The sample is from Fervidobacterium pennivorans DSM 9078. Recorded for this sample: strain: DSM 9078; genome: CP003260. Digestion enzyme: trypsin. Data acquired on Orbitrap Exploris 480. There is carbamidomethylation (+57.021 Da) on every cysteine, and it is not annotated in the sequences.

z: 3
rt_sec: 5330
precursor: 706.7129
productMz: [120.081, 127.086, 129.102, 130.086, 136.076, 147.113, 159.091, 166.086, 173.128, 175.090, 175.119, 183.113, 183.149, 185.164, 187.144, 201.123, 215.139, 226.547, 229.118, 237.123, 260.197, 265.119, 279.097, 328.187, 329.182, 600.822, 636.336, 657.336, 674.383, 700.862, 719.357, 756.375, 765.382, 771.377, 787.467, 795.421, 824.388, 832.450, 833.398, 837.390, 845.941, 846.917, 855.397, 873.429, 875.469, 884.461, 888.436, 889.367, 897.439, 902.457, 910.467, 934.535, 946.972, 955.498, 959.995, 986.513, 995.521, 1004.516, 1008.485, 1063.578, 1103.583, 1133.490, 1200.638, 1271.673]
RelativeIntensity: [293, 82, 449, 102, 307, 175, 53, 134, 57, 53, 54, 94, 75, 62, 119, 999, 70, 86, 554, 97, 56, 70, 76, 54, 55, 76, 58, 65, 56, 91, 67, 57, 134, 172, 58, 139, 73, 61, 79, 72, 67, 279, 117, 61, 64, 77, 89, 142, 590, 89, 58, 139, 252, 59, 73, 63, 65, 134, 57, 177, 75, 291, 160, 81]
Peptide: KAVETPFELVECARDILK (prob. 99%)
Mods: only the fixed ones; Formula: C94H156N24O29S; Calculated monoisotopic mass: 2117.1191 Da; Bonds covered: 12 of 17; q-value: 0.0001; Precursor neutral mass: 2117.117 Da; Order not fixed by the main ion series: P6-E8, C12-D15
Explained peaks: 147.113 -> y1, 260.197 -> y2, 187.144 -> y3(2+), 875.469 -> y7, 1004.516 -> y8, 1103.583 -> y9, 795.421 -> y13(2+), 845.941 -> y14(2+), 910.467 -> y15(2+), 959.995 -> y16(2+), 995.521 -> y17(2+), 902.457 -> b8, 873.429 -> b15(2+), 986.513 -> b17(2+), 129.102 -> y1-H2O, 130.086 -> y1-NH3, 183.113 -> b2-NH3, 884.461 -> b8-H2O, 120.081 -> imm. F